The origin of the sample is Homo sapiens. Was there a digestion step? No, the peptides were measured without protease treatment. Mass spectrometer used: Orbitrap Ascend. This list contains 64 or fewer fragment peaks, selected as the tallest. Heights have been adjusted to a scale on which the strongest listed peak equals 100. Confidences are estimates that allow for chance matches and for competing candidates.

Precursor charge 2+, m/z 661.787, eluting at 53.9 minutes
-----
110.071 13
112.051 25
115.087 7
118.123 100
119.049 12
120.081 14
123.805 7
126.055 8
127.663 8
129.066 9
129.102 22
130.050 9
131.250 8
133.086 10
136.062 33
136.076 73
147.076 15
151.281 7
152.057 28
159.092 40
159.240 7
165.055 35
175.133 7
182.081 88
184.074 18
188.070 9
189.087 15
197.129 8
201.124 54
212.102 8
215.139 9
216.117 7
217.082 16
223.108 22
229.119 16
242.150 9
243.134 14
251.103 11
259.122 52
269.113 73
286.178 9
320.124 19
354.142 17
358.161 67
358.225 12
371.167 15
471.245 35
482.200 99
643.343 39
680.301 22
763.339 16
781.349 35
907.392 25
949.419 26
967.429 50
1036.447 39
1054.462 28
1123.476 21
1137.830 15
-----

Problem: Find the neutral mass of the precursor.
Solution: The neutral mass is 1321.559 Da, from (m/z − 1.00728) × 2.

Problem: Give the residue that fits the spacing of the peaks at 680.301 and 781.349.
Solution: They sit 101.048 apart, and that matches threonine (T) (residue mass 101.048).

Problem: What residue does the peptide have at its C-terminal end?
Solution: Tyrosine, Y.

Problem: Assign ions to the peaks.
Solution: 182.08 [y1], 269.11 [y2], 217.08 [b2], 354.14 [b3], 482.20 [b4], 680.30 [b6], 781.35 [b7], 967.43 [b8], 1054.46 [b9], 251.10 [y2-18], 763.34 [b7-18], 949.42 [b8-18], 1036.45 [b9-18], 1123.48 [b10-18], 189.09 [a2], 110.07 [immonium H], 136.08 [immonium Y], 159.09 [immonium W]

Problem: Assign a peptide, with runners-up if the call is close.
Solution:
1. SEHQPTTWSSY - near certain

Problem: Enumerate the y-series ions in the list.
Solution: y1 and y2.

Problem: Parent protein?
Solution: Dolichyl-diphosphooligosaccharide--protein glycosyltransferase subunit STT3A (STT3A, P46977), residues 350 to 360.

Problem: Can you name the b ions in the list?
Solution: b2, b3, b4, b6, b7, b8 and b9.